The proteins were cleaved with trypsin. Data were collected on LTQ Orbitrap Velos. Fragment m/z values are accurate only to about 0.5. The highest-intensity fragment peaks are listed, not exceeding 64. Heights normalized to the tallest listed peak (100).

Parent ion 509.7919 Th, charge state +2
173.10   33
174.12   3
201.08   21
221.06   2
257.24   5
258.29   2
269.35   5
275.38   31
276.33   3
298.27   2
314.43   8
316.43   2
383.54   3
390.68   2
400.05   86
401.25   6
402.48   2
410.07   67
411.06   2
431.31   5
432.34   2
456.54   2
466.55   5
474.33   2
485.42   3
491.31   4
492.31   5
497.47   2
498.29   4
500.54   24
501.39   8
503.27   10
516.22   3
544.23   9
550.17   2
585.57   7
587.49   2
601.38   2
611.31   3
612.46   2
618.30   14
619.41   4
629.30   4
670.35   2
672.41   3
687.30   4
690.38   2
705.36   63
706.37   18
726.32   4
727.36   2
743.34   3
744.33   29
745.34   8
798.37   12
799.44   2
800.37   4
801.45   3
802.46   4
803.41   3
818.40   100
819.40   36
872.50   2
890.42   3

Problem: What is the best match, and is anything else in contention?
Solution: SIISDLDKK
Match confidence: 99%

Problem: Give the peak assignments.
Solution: y(4) (503.27); y(5) (618.30); y(6) (705.36); y(7) (818.40); y(7)++ (410.07); b(2) (201.08); b(5) (516.22); b(6) (629.30); b(7) (744.33); b(8) (872.50); y(2)-H2O (257.24); y(6)-H2O (687.30); y(7)-H2O (800.37); b(5)-H2O (498.29); b(6)-H2O (611.31); b(7)-H2O (726.32); a(2) (173.10); precursor-H2O++ (500.54); y(5) isotope (619.41); y(6) isotope (706.37); b(7)-H2O isotope (727.36); b(7) isotope (745.34); y(7) isotope (819.40)